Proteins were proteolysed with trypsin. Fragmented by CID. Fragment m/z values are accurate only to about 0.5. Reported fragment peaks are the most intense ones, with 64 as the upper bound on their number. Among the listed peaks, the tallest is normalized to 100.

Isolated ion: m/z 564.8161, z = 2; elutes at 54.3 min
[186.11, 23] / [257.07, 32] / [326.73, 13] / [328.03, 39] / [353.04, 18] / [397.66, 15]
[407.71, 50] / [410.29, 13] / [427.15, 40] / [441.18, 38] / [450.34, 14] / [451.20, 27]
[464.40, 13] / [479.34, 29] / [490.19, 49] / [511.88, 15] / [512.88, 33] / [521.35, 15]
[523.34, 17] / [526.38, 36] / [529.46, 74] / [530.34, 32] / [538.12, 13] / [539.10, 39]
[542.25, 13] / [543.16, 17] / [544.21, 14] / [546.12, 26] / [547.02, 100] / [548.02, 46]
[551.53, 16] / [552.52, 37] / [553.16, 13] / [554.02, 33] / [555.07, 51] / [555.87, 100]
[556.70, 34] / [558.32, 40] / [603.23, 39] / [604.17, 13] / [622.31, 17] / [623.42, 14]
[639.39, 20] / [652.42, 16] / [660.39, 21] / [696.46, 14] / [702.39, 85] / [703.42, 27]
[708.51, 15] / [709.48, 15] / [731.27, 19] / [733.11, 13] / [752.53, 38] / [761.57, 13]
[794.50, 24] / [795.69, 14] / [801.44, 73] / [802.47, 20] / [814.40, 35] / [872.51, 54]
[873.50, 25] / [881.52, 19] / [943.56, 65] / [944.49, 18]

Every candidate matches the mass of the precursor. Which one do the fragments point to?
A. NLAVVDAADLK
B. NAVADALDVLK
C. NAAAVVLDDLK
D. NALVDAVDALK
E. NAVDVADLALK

Chosen: C (NAAAVVLDDLK).

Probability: 99%
Fragment assignments:
ion	m/z
b2	186.11
b3	257.07
b4	328.03
b5	427.15
y4	490.19
b6	526.38
precursor-H2O^2	555.87
y5	603.23
y5 M+1	604.17
b7-NH3	622.31
b7	639.39
y6	702.39
y6 M+1	703.42
y7	801.44
y7 M+1	802.47
y8	872.51
y8 M+1	873.50
y9	943.56
y9 M+1	944.49